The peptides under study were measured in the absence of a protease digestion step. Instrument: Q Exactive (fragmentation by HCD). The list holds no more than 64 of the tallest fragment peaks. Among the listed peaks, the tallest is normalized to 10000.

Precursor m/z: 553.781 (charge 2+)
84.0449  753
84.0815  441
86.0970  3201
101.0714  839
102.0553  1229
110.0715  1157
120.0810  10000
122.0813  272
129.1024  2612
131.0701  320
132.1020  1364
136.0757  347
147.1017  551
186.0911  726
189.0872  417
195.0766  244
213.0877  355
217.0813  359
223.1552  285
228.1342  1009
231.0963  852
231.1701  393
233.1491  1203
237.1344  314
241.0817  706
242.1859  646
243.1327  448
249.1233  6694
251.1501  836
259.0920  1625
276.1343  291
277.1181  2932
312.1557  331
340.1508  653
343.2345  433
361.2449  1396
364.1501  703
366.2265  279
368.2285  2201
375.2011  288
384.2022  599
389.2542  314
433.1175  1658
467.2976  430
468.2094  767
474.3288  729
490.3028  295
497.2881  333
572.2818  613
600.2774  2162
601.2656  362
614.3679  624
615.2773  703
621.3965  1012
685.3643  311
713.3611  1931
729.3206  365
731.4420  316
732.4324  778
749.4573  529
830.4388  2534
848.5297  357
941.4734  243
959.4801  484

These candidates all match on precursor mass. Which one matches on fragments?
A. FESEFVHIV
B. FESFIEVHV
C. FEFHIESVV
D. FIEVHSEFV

Answer: A
The b and y ion matches total 8 for A, 4 for B, 3 for C and 2 for D.

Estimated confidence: 99%
Explained peaks: 84.0449 [immonium E-18], 86.0970 [immonium L/I], 102.0553 [immonium E], 110.0715 [immonium H], 120.0810 [immonium F], 189.0872 [int(ES-28)], 217.0813 [int(ES)], 223.1552 [int(HI-28)], 231.1701 [y2], 237.1344 [int(VH)], 249.1233 [a2], 251.1501 [int(HI)], 277.1181 [b2], 364.1501 [b3], 368.2285 [y3], 384.2022 [int(FVH)], 467.2976 [y4], 497.2881 [int(FVHI)], 614.3679 [y5], 830.4388 [y7], 941.4734 [y8-18], 959.4801 [y8]
Probably co-isolated: EEVQFLKTL [z=2] - 132.1020 [y1], 233.1491 [y2], 259.0920 [b2], 361.2449 [y3], 474.3288 [y4], 621.3965 [y5], 749.4573 [y6]